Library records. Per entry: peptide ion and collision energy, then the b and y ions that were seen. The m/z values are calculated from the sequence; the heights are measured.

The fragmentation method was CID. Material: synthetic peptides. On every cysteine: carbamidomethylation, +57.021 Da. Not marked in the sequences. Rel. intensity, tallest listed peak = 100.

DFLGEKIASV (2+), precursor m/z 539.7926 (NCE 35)
205.1183 20 y2
259.1708 1 y5^2
263.1026 49 b2
276.1554 6 y3
323.6921 1 y6^2
345.6765 1 b6^2
352.2029 1 y7^2
376.1867 34 b3
389.2395 4 y4
402.2185 1 b7^2
408.7449 19 y8^2
433.2082 10 b4
437.7371 2 b8^2
481.2531 15 b9^2
482.2791 8 y9^2
517.3344 23 y5
562.2507 15 b5
646.3770 14 y6
690.3457 4 b6
703.3985 100 y7
803.4298 17 b7
816.4825 50 y8
874.4669 45 b8
961.4989 22 b9

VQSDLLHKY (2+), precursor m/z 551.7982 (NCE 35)
182.0812 18 y1
228.1343 1 b2
310.1761 66 y2
315.1663 1 b3
337.2052 1 y5^2
397.2138 10 b7^2
430.1932 2 b4
438.2347 7 y7^2
447.2350 7 y3
461.2613 68 b8^2
502.2640 5 y8^2
543.2773 100 b5
560.3191 1 y4
673.4032 3 y5
788.4301 2 y6
793.4203 3 b7
875.4622 1 y7
921.5153 23 b8

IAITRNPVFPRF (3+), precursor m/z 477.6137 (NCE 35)
166.0863 2 y1
185.1284 12 b2
210.1237 1 y3^2
283.6579 4 y4^2
298.2125 2 b3
322.1874 1 y2
333.1921 1 y5^2
335.2057 3 b6^2
381.7185 7 y6^2
383.7321 12 b7^2
399.2602 1 b4
419.2401 63 y3
433.2664 28 b8^2
438.7400 1 y7^2
506.8005 5 b9^2
516.7905 4 y8^2
555.3269 1 b10^2
555.3613 1 b5
566.3085 65 y4
567.3143 52 y9^2
623.8564 100 y10^2
633.3775 2 b11^2
659.3749 22 y11^2
665.3770 2 y5
669.4042 6 b6
762.4297 2 y6
766.4570 1 b7
865.5254 1 b8
876.4727 1 y7
1012.5938 1 b9

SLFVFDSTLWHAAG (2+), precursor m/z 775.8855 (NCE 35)
218.1135 1 y3
348.1918 9 b3
355.1725 8 y4
378.1954 1 y7^2
447.2602 9 b4
479.2249 1 y9^2
541.2518 17 y5
552.7591 1 y10^2
594.3286 5 b5
602.2933 4 y11^2
654.3358 13 y6
667.3324 19 b11^2
675.8275 17 y12^2
702.8510 42 b12^2
709.3555 8 b6
732.3695 4 y13^2
738.3695 100 b13^2
755.3835 6 y7
796.3876 2 b7
842.4155 9 y8
897.4352 5 b8
957.4424 13 y9
1010.5193 6 b9
1104.5109 26 y10
1196.5986 10 b10
1203.5793 10 y11
1333.6576 8 b11
1350.6477 3 y12
1404.6947 1 b12